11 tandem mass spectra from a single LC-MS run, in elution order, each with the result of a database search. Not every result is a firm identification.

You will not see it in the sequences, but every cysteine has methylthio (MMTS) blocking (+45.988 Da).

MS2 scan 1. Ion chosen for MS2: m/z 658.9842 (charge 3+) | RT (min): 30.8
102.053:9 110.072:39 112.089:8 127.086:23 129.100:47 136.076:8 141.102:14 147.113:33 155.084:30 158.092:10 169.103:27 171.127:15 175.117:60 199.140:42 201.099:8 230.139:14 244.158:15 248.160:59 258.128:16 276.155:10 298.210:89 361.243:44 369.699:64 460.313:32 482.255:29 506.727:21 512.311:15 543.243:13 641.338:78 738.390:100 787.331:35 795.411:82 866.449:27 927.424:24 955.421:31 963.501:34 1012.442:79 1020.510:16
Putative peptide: NGDRGETGPAGPAGPP[+15.9949]GPAGAR (35%)
Fragment assignments: {"738.390": "y8+", "795.411": "y9+", "1012.442": "b11+", "641.338": "y7+", "369.699": "y8++", "175.117": "y1+", "787.331": "b8+", "963.501": "y11+", "955.421": "b10+", "482.255": "y11++", "866.449": "y10+", "927.424": "a10+", "506.727": "b11++", "158.092": "y1-NH3+", "102.053": "imm. E"}

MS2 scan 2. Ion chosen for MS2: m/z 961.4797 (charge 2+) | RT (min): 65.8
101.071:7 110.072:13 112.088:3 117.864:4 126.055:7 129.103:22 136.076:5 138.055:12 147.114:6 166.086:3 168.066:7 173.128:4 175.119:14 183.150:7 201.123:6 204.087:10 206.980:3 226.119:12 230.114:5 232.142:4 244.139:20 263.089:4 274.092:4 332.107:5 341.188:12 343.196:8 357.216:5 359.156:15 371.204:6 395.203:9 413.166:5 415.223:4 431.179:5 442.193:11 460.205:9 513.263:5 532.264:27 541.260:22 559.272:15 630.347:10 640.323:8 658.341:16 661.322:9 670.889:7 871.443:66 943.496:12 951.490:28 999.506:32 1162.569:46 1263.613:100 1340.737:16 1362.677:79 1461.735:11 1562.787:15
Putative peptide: KDDTVVTYQPLEHYGR picked at isotope +1 (99%)
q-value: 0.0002
Fragment assignments: {"1263.613": "y10+", "1362.677": "y11+", "871.443": "y7+", "1162.569": "y9+", "999.506": "y8+", "532.264": "y4+", "541.260": "b5-H2O+", "658.341": "b6+", "359.156": "b3+", "559.272": "b5+", "1562.787": "y13+", "175.119": "y1+", "110.072": "imm. H", "226.119": "b2-H2O+", "1461.735": "y12+", "442.193": "b4-H2O+", "630.347": "a6+", "460.205": "b4+", "395.203": "y3+", "640.323": "b6-H2O+", "101.071": "imm. Q", "201.123": "int TV", "136.076": "imm. Y", "332.107": "int DDT", "431.179": "int DDTV", "232.142": "y2+", "173.128": "int TV-CO", "112.088": "imm. R-NH3"}

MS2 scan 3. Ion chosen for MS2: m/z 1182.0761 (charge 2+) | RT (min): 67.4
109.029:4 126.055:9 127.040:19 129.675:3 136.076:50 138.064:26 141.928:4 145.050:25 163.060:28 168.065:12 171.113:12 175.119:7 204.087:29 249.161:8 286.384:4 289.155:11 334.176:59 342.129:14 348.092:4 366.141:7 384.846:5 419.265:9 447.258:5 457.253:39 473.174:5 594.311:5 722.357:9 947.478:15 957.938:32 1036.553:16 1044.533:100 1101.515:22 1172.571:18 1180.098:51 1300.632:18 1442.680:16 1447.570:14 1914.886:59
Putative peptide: VAYIPDEMAAQQPPQQHPQGR picked at isotope +2 (99%)
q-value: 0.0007
Fragment assignments: {"1044.533": "y9+", "334.176": "b3+", "1914.886": "y17+", "136.076": "imm. Y", "457.253": "y4+", "957.938": "y17++", "1172.571": "y10+", "1300.632": "y11+", "947.478": "y8+", "342.129": "int PDE", "171.113": "b2+", "419.265": "a4+", "722.357": "y6+", "175.119": "y1+", "447.258": "b4+", "594.311": "y5+"}

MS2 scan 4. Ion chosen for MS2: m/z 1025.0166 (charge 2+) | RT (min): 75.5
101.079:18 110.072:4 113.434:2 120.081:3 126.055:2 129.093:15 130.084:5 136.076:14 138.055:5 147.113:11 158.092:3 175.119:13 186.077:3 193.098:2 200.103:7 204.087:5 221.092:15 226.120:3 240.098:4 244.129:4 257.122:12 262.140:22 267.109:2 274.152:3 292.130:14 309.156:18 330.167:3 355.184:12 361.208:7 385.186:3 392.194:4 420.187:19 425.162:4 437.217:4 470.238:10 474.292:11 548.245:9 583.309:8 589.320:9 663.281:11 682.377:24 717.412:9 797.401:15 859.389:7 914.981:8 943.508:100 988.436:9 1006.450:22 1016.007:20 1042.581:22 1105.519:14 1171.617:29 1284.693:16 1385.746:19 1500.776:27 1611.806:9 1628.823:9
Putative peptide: YGAQQDTIEVPEKDLVDK picked at isotope +1 (99%)
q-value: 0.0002
Fragment assignments: {"943.508": "y8+", "1171.617": "y10+", "1500.776": "y13+", "682.377": "int PEKDLV", "1042.581": "y9+", "262.140": "y2+", "1006.450": "b9+", "1016.007": "precursor-NH3++", "1385.746": "y12+", "420.187": "b4+", "1284.693": "y11+", "221.092": "b2+", "136.076": "imm. Y", "1105.519": "b10+", "292.130": "b3+", "257.122": "int QQ", "474.292": "y4+", "147.113": "y1+", "663.281": "b6+", "1628.823": "y14+", "548.245": "b5+", "589.320": "y5+", "717.412": "y6+", "1611.806": "y14-NH3+", "988.436": "b9-H2O+", "583.309": "int PEKDL", "859.389": "b8-H2O+", "200.103": "int AQ", "361.208": "y3+", "130.084": "y1-NH3+", "392.194": "a4+", "244.129": "y2-H2O+", "385.186": "int GAQQ", "330.167": "int DTI", "193.098": "a2+"}

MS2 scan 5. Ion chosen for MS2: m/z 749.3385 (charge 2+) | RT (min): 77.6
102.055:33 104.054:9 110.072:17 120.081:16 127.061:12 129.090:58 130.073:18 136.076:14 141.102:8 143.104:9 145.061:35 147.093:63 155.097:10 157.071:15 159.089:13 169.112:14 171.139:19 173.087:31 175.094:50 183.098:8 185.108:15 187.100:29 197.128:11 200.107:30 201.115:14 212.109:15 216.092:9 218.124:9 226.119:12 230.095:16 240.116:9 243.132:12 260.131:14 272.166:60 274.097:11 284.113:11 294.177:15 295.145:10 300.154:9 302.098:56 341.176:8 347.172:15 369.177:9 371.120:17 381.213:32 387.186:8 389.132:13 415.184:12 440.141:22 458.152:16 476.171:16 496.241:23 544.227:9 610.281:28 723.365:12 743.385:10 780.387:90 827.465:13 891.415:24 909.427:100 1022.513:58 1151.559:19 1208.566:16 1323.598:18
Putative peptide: SSN[+0.9840]GEIEGLNDSFK (99%)
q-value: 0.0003
Fragment assignments: {"909.427": "y8+", "780.387": "y7+", "1022.513": "y9+", "302.098": "int N[+0.9840]GE", "102.055": "imm. E", "381.213": "y3+", "610.281": "y5+", "891.415": "y8-H2O+", "496.241": "y4+", "1151.559": "y10+", "1323.598": "y12+", "458.152": "b5-H2O+", "476.171": "b5+", "120.081": "imm. F", "1208.566": "y11+", "294.177": "y2+", "389.132": "int SN[+0.9840]GE", "723.365": "y6+", "415.184": "int N[+0.9840]GEI", "300.154": "int GEI"}

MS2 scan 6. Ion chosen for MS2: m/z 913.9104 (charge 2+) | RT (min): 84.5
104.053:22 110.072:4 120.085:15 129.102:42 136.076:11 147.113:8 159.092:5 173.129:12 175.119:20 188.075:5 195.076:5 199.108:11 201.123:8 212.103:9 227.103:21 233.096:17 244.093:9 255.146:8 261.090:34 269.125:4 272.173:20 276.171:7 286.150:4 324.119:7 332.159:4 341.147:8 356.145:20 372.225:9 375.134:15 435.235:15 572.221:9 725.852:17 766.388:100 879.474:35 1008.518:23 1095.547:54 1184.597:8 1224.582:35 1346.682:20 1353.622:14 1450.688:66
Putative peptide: MENPEESELPYAYPR picked at isotope +2 (99%)
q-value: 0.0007
Fragment assignments: {"766.388": "y6+", "1450.688": "y12+", "1095.547": "y9+", "1224.582": "y10+", "879.474": "y7+", "261.090": "b2+", "1008.518": "y8+", "104.053": "imm. M", "227.103": "int PE", "175.119": "y1+", "356.145": "int PEE", "272.173": "y2+", "233.096": "a2+", "725.852": "y12++", "375.134": "b3+", "435.235": "y3+", "1353.622": "y11+", "199.108": "int PE-CO", "136.076": "imm. Y", "572.221": "int PEESE", "244.093": "int EN", "212.103": "int NP", "341.147": "int ENP", "255.146": "y2-NH3+", "332.159": "int PYA"}

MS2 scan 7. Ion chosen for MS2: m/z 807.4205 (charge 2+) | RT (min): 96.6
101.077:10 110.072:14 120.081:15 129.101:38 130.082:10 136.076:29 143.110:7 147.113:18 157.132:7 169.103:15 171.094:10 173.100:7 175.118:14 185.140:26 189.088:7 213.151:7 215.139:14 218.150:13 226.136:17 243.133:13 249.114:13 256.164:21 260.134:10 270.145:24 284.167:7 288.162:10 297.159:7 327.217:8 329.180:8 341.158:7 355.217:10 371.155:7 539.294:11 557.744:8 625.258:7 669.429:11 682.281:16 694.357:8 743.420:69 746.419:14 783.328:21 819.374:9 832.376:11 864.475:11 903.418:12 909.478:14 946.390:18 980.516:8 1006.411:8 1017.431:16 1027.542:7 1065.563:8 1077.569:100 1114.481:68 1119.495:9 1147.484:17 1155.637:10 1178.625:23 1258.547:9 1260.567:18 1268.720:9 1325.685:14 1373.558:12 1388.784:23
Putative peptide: TSVFTPAYGSITNVR picked at isotope +1 (99%)
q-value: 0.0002
Fragment assignments: {"1077.569": "y10+", "136.076": "imm. Y", "270.145": "b3-H2O+", "1178.625": "y11+", "120.081": "imm. F", "175.118": "y1+", "909.478": "y8+", "1325.685": "y12+", "746.419": "y7+", "539.294": "y10++", "980.516": "y9+", "329.180": "int ITN", "189.088": "b2+"}

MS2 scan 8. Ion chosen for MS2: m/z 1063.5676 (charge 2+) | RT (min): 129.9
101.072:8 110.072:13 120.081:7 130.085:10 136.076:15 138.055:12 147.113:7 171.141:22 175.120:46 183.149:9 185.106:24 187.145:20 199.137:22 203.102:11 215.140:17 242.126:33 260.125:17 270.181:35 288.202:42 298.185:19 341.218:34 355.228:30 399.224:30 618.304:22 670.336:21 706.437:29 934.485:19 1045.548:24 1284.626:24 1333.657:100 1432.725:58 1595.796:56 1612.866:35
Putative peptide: TITTLYVGGLGDTITESDLR picked at isotope +1 (90%)
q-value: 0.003
Fragment assignments: {"1333.657": "y13+", "1432.725": "y14+", "1595.796": "y15+", "175.120": "y1+", "288.202": "y2+", "399.224": "b4-H2O+", "187.145": "a2+", "934.485": "y8+", "215.140": "b2+", "136.076": "imm. Y", "203.102": "int TT"}

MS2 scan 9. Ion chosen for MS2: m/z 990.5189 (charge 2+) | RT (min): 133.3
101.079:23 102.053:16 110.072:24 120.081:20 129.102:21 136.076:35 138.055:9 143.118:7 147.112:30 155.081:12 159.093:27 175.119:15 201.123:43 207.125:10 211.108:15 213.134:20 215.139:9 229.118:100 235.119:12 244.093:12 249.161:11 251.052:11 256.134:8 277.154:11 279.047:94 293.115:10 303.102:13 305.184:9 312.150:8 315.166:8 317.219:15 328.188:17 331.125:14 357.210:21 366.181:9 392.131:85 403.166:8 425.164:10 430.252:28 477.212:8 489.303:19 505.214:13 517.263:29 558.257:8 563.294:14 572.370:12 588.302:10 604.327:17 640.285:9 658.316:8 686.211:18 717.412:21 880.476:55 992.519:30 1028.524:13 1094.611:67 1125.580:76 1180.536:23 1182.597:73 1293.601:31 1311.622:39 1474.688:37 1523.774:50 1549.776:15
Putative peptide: VEVQSDQVTIYLDQLTK picked at isotope +1 (99%)
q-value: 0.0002
Fragment assignments: {"229.118": "b2+", "1094.611": "y9+", "880.476": "y7+", "1523.774": "y13+", "201.123": "a2+", "136.076": "imm. Y", "147.112": "y1+", "717.412": "y6+", "129.102": "y1-H2O+", "489.303": "y4+", "328.188": "b3+", "604.327": "y5+", "211.108": "b2-H2O+", "331.125": "int QSD", "640.285": "b6-H2O+", "315.166": "int VQS"}

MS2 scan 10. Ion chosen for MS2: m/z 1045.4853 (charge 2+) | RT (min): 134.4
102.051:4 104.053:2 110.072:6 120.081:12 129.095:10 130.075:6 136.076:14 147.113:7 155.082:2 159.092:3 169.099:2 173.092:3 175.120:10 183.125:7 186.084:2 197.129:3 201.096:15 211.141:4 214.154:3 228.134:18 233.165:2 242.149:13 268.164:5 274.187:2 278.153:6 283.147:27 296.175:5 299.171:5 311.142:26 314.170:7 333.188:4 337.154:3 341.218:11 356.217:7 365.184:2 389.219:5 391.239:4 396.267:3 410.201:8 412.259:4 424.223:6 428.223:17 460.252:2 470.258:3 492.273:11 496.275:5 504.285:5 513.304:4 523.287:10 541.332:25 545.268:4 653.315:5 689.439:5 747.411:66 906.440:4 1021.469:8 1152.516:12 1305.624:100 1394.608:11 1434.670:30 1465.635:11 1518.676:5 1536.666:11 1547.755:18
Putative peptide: YFLQAANQMDNNWTLMK picked at isotope +2 (85%) / YFLQ[+0.9840]AANQMDNNWTLMK picked at isotope +1 (15%)
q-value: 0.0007
Fragment assignments (first sequence): {"283.147": "a2+", "311.142": "b2+", "136.076": "imm. Y", "1152.516": "y9+", "120.081": "imm. F", "1465.635": "y12+", "1536.666": "y13+", "1394.608": "y11+", "1021.469": "y8+", "147.113": "y1+", "278.153": "y2+", "424.223": "b3+", "1518.676": "y13-H2O+", "389.219": "int FLQ", "906.440": "y7+", "391.239": "y3+", "159.092": "imm. W", "104.053": "imm. M", "460.252": "int FLQA"}

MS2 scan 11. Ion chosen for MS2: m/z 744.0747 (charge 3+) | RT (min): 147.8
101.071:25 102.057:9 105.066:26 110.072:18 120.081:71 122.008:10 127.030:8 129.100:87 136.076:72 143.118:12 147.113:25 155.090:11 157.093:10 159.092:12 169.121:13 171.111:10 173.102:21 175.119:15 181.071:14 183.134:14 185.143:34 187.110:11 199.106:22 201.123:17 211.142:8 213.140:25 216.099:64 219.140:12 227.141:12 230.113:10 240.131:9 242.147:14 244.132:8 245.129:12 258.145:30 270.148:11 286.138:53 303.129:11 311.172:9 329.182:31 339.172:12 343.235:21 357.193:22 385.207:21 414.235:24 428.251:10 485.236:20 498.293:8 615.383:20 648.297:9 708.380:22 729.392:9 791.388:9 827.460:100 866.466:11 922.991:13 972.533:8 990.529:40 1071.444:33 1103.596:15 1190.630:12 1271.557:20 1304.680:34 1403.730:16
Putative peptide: N[+0.9840]GIVLSQLVNSLYPDGSKPVK picked at isotope +1 (90%)
Fragment assignments: {"827.460": "y8+", "136.076": "imm. Y", "286.138": "b3+", "990.529": "y9+", "1304.680": "y12+", "329.182": "int LSQ", "258.145": "a3+", "101.071": "imm. Q", "147.113": "y1+", "414.235": "y8++", "357.193": "y7-NH3++", "385.207": "b4+", "343.235": "y3+", "485.236": "int PDGSK", "615.383": "y6+", "1403.730": "y13+", "1103.596": "y10+", "922.991": "y17++", "1190.630": "y11+", "866.466": "y16++", "428.251": "int VLSQ", "311.172": "int LSQ-H2O", "972.533": "y18++", "498.293": "b5+"}

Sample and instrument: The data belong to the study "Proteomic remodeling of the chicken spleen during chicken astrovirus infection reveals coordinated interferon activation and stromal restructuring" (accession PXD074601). Origin (species): Gallus gallus. The sample: strain: specific-pathogen-free White Leghorn; material: spleen; time: 4 days post-infection. Digestion enzyme: trypsin. Measurements were performed with Q Exactive as the instrument.